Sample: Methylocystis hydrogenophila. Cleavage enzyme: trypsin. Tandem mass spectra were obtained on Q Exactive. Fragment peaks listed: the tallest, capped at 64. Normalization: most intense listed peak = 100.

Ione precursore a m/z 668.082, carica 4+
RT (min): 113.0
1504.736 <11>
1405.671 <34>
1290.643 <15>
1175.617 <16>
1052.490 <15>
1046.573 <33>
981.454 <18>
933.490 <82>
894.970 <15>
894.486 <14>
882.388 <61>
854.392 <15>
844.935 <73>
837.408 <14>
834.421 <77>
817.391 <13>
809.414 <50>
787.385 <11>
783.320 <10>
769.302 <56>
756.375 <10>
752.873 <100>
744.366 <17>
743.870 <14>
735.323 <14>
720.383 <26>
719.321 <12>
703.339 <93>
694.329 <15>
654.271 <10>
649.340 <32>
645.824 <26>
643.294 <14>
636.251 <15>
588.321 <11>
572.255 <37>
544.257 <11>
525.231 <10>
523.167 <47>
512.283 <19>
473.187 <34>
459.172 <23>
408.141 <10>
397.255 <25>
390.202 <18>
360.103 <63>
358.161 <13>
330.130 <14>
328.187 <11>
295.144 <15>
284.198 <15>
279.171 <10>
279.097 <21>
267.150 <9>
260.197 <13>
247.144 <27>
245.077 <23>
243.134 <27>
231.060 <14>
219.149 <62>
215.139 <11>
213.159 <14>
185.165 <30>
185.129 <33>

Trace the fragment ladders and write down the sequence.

In neutral form, the 4+ precursor at m/z 668.082 has a mass of 2668.299 Da.

The y series is read from the C-terminus and starts from water plus a proton (19.018):
y2 260.197: +241.179 = perhaps K + L/I (order unknown)
y3 397.255: +137.058 = H
y4 512.283: +115.028 = D
y5 649.340: +137.057 = H
y6 720.383: +71.043 = A
y7 834.421: +114.038 = N
y8 933.490: +99.069 = V
y9 1046.573: +113.083 = L/I
y10 1175.617: +129.044 = E
y11 1290.643: +115.026 = D
y12 1405.671: +115.028 = D
y13 1504.736: +99.065 = V
End of the y ladder to MH+: 1164.57 = a gap (residues unknown)

The b ions, taken from the N-terminus, build up from a proton (1.007):
b2 247.144: +246.137 = perhaps F + V (order unknown)
b4 525.231: +278.087 = perhaps D + Y, or M + M(+15.99) (order unknown)
b5 654.271: +129.040 = E
b6 769.302: +115.031 = D
b7 882.388: +113.086 = L/I
b8 981.454: +99.066 = V
b9 1052.490: +71.036 = A

Given the precursor mass, the b ion at 1052.490 and the y ion at 1504.736 break bonds that are 113.09 apart: L/I

That gives (246.137 Da)(278.087 Da)EDLVALVDDELVNAHDH(241.179 Da); these steps do not settle the rest. Leu and Ile weigh the same, so both are written L.

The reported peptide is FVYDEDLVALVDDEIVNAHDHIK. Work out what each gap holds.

246.137: FV, 246.137 by calculation
278.087: YD, 278.090 by calculation
241.179: IK, 241.179 by calculation
Total: 2668.302 Da calculated, 2668.299 Da from the precursor.

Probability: 0.99
Marked peaks: int(AL) at 185.129 | int(LV-CO) at 185.165 | int(LV) at 213.159 | int(EI-CO) at 215.139 | a(2) at 219.149 | int(DD) at 231.060 | int(EI) at 243.134 | int(DE) at 245.077 | b(2) at 247.144 | y(2) at 260.197 | int(YD) at 279.097 | int(LVA) at 284.198 | int(DLV) at 328.187 | int(VDD) at 330.130 | int(EDL) at 358.161 | int(DED) at 360.103 | y(3) at 397.255 | int(YDE) at 408.141 | int(VDDE) at 459.172 | int(DEDL) at 473.187 | y(4) at 512.283 | int(YDED) at 523.167 | b(4) at 525.231 | y(11)++ at 645.824 | y(5) at 649.340 | b(5) at 654.271 | y(12)-H2O++ at 694.329 | y(12)++ at 703.339 | y(6) at 720.383 | y(13)-H2O++ at 743.870 | y(13)-NH3++ at 744.366 | y(13)++ at 752.873 | b(6) at 769.302 | y(14)++ at 809.414 | y(7)-NH3 at 817.391 | y(7) at 834.421 | y(15)++ at 844.935 | a(7) at 854.392 | b(7) at 882.388 | y(8) at 933.490 | b(8) at 981.454 | y(9) at 1046.573 | b(9) at 1052.490 | y(10) at 1175.617 | y(11) at 1290.643 | y(12) at 1405.671 | y(13) at 1504.736